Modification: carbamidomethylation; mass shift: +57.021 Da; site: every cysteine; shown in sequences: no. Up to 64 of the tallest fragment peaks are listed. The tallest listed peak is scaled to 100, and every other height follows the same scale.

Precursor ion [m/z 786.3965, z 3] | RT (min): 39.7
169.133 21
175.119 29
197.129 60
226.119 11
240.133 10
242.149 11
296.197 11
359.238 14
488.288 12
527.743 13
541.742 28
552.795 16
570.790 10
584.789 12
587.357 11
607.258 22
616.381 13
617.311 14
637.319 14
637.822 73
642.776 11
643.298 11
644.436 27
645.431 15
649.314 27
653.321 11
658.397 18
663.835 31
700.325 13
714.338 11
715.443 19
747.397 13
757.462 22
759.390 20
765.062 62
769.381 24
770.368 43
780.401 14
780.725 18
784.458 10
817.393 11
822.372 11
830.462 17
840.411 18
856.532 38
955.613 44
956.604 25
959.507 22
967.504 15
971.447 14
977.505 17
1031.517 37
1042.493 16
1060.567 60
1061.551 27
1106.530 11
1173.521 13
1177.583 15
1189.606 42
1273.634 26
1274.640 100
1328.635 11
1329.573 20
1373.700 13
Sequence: LGLM(+15.99)RDDTLHETEDVKEAIR (very strong)
Modified residues: oxidation on M4
Explained intensity: 30%
Bonds covered: 11 of 19
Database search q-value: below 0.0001
Measured neutral mass: 2356.168 Da
Matched peaks: y1 at 175.119, y3 at 359.238, y4 at 488.288, b10^2 at 584.789, y5 at 616.381, b11^2 at 649.314, y11^2 at 663.835, y6 at 715.443, prec-CH4SO^3 at 765.062, prec-H2O^3 at 780.401, prec-NH3^3 at 780.725, b7 at 817.393, y7 at 830.462, y8 at 959.507, b9 at 1031.517, y9 at 1060.567, y10 at 1189.606
Apparently also in the isolation window: TSDNSIVVVAGNKLR (2+), giving y5 at 587.357, y6 at 658.397, y7 at 757.462, y8 at 856.532

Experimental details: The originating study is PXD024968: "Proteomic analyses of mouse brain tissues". Organism of origin: Mus musculus. enzyme=trypsin. For these measurements the instrument was Q Exactive HF and fragmentation was done by HCD.